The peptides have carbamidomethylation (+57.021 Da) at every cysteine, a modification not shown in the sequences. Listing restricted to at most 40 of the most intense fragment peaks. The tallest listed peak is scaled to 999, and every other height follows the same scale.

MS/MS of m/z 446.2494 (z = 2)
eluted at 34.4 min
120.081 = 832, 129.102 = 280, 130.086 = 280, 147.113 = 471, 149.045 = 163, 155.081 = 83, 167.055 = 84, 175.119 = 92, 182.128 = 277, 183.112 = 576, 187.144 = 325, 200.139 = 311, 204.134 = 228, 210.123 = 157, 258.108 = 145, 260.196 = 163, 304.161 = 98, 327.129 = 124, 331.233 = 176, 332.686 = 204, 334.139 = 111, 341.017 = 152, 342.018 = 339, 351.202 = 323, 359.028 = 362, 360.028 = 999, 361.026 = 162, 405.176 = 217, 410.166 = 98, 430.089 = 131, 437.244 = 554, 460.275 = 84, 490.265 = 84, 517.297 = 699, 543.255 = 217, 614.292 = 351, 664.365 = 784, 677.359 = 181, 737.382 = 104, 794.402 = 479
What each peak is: y1 = 147.113; y2 = 260.196; y3 = 331.233; y4 = 460.275; y5 = 517.297; y6 = 664.365; y6^2 = 332.686; y1-H2O = 129.102; y1-NH3 = 130.086; b2-H2O = 210.123; b5-H2O = 543.255; b6-H2O = 614.292; a2 = 200.139; precursor-H2O^2 = 437.244; internal GEA = 258.108; internal FGE = 334.139; internal FGEA = 405.176; imm. F = 120.081
Candidate peptides:
1) QVFGEAIK: confident
Mods: none
Backbone bonds with an ion: 6 of 7
Stretches of unproven order: Q1-V2

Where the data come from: Baboons were injected in the striatum with small or large alpha-synuclein proteopathic seeds purified from Parkinson's disease brains to study prion-like spreading in primates. Proteomics of the putamen (local) and entorhinal cortex (distant) was performed to assess temporal and spatial responses to seed injection. The sample: organism: Papio (baboon). Proteins were cut into peptides with trypsin. Instrument: Orbitrap Fusion Lumos; fragmentation: HCD.